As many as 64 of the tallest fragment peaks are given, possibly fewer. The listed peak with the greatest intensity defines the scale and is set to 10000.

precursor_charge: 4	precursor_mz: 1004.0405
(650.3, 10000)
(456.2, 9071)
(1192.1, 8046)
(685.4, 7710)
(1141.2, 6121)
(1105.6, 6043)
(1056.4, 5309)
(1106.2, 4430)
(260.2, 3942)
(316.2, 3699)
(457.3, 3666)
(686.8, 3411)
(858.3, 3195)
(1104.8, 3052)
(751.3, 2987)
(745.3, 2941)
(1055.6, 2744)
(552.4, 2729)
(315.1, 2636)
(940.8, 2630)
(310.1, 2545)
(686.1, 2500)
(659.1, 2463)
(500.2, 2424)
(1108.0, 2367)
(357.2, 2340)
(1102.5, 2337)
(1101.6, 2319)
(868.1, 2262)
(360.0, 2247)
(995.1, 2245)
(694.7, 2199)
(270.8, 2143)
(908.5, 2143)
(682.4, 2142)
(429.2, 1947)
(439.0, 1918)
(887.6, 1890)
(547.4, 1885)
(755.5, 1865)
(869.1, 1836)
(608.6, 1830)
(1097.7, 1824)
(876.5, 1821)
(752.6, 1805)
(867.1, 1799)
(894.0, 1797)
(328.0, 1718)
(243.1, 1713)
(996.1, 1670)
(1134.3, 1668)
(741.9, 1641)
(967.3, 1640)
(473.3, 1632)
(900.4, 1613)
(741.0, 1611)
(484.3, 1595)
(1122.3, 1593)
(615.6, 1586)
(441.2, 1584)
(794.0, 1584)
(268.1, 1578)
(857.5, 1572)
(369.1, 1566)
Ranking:
* AMILAEKETDITALMTAVTEEAEASLN(+0.98)RTPELLPVLK (likely, 80%)
* another sequence or form (unlikely, 20%)
Peak labels:
(650.3, 10000) = none
(456.2, 9071) = y4
(1192.1, 8046) = y22++
(685.4, 7710) = none
(1141.2, 6121) = y21++
(1105.6, 6043) = y20++
(1056.4, 5309) = y19++
(1106.2, 4430) = none
(260.2, 3942) = y2
(316.2, 3699) = b3
(457.3, 3666) = y4 13C
(686.8, 3411) = none
(858.3, 3195) = none
(1104.8, 3052) = none
(751.3, 2987) = none
(745.3, 2941) = none
(1055.6, 2744) = none
(552.4, 2729) = none
(315.1, 2636) = none
(940.8, 2630) = none
(310.1, 2545) = none
(686.1, 2500) = none
(659.1, 2463) = b12++
(500.2, 2424) = b5
(1108.0, 2367) = none
(357.2, 2340) = none
(1102.5, 2337) = b10
(1101.6, 2319) = none
(868.1, 2262) = none
(360.0, 2247) = none
(995.1, 2245) = none
(694.7, 2199) = b13++
(270.8, 2143) = none
(908.5, 2143) = y8
(682.4, 2142) = y6
(429.2, 1947) = b4
(439.0, 1918) = none
(887.6, 1890) = none
(547.4, 1885) = none
(755.5, 1865) = none
(869.1, 1836) = none
(608.6, 1830) = b11++
(1097.7, 1824) = none
(876.5, 1821) = y16++ or y24+++
(752.6, 1805) = none
(867.1, 1799) = b16++
(894.0, 1797) = none
(328.0, 1718) = none
(243.1, 1713) = y2-NH3
(996.1, 1670) = none
(1134.3, 1668) = none
(741.9, 1641) = none
(967.3, 1640) = none
(473.3, 1632) = none
(900.4, 1613) = none
(741.0, 1611) = y13++
(484.3, 1595) = none
(1122.3, 1593) = none
(615.6, 1586) = none
(441.2, 1584) = none
(794.0, 1584) = none
(268.1, 1578) = none
(857.5, 1572) = none
(369.1, 1566) = none

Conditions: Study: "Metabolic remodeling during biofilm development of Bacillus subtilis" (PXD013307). The sample under study is from Bacillus subtilis subsp. subtilis NCIB 3610 = ATCC 6051 = DSM 10. The sample: strain: NCIB 3610; material: pellicle biofilm cells; time: 32 h. Digestion was done with trypsin. Fragmented using HCD. Low-resolution MS/MS; allow 0.5 m/z on fragment masses.